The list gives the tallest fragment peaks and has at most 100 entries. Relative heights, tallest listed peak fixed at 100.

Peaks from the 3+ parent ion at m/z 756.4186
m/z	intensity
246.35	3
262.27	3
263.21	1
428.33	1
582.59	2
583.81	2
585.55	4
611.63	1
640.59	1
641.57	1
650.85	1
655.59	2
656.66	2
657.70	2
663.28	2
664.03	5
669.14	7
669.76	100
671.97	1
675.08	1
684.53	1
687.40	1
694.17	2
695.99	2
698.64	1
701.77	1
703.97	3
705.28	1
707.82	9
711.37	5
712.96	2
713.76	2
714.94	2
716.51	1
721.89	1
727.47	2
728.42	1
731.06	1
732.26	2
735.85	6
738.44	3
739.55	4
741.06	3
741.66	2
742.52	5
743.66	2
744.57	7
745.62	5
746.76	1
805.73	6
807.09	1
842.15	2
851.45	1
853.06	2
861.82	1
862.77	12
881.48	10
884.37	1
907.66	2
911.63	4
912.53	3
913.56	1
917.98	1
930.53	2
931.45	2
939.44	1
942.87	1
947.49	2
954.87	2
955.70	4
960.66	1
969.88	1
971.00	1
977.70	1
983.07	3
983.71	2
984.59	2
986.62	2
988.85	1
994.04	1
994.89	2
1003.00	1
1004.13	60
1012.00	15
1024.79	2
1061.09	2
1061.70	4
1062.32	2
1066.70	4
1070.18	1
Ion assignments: 246.35: y2+, 262.27: b2+, 585.55: y5+, 669.76: y18+++, 707.82: y19+++ or b19+++, 805.73: y14++, 881.48: b16-H2O++, 911.63: y16++, 1012.00: b18++
Top candidate: FNPSVLKDSALSTH[+57.0215]KPIEVK (confidence 30%); alternatively FNPSVLK[+57.0215]DSALSTHKPIEVK (confidence 25%); alternatively FNPSVLKDSALSTHK[+57.0215]PIEVK (confidence 10%); alternatively FNPSVLKD[+57.0215]SALSTHKPIEVK (confidence 10%)
The fragments leave the site open.
Neutral mass: 2266.234 Da

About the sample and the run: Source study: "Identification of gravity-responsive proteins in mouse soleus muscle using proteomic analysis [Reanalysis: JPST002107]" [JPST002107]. The material is from Mus musculus. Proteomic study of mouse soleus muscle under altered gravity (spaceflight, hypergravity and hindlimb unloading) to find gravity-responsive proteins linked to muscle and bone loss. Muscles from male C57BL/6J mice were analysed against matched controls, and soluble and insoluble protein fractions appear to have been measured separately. Soleus muscle proteins, apparently split into soluble and insoluble fractions, tryptic digestion, LC-MS/MS data-dependent acquisition on LTQ Orbitrap Elite; Mascot search against UniProt, 1% FDR; label-free quantification in Progenesis. Recorded for this sample: strain: C57BL/6J; material: soleus muscle; treatment: hindlimb unloading. Enzyme used for proteolysis: trypsin. The mass spectrometer used for acquisition was LTQ Orbitrap Elite. Fragment m/z values are accurate only to about 0.5.